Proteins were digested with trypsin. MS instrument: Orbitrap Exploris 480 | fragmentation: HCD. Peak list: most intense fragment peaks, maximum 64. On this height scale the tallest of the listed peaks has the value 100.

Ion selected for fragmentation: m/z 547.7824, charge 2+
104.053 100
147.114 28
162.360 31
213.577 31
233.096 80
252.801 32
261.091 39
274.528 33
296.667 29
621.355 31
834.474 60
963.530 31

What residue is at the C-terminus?
K (lysine).

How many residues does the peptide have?
Residue count: 9.

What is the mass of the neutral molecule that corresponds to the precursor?
Using (m/z − 1.00728) × 2, the mass is 1093.550 Da.

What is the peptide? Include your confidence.
MENVFDVLK
How sure: 0.99
Could also be: none close

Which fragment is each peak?
Imm-M at 104.05 | y1 at 147.11 | a2 at 233.10 | b2 at 261.09 | y5 at 621.36 | y7 at 834.47 | y8 at 963.53

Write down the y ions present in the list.
y1, y5, y7 and y8.

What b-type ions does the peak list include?
b2.

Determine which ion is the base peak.
Assignment for m/z 104.053: Imm-M, i.e. the immonium ion of methionine.